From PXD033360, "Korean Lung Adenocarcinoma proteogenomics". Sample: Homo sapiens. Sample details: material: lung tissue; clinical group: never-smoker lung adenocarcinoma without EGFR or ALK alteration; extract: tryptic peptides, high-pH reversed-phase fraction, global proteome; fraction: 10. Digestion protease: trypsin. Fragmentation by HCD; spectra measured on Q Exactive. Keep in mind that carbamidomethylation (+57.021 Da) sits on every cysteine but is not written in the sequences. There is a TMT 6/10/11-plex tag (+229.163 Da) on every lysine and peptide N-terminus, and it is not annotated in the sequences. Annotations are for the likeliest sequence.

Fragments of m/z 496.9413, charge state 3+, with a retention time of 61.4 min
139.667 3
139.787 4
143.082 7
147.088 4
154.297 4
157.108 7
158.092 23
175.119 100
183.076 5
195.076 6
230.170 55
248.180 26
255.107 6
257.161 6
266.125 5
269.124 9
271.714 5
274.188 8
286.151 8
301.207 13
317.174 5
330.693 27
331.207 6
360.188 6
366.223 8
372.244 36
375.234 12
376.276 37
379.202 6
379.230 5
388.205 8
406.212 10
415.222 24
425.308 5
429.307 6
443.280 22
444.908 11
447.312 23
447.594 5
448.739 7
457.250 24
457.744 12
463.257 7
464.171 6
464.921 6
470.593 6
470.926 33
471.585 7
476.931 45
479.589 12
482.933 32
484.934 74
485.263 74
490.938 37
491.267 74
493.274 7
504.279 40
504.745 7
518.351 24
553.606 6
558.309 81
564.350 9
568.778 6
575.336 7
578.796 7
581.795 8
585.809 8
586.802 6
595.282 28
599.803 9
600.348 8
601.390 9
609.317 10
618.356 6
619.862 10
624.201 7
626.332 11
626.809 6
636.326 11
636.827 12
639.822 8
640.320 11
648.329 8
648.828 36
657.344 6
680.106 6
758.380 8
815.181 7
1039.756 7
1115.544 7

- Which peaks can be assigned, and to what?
  y1 +R 175.119, y2 +V 274.188, y3 +T 375.234, y4 +E 504.279, y5 2+ +R 330.693, y6 2+ +D 388.205, b1 +A 301.207, b2 +A 372.244, b3 +A 443.280, b4 +D 558.309, b6 2+ +RD 415.222, b7 2+ +R 493.274, y1-H2O 157.108, y1-NH3 158.092, y2-NH3 257.161, y6-NH3 758.380, y6-H2O 2+ 379.202, y7-H2O 2+ 457.250, y7-NH3 2+ 457.744, b6-H2O 2+ 406.212, b9-NH3 2+ 599.803, precursor-H2O 3+ 490.938, precursor-NH3 3+ 491.267, int. AA 143.082, int. RE 286.151, cleaved tag 230.170

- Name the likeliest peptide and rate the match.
  AAADRDRETVR
Probability correct: 99%

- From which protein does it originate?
  Atypical kinase COQ8A, mitochondrial (COQ8A, Q8NI60), residues 528 to 538.

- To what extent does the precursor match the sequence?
  Calculation gives m/z 496.9409, hence an error of +0.9 ppm.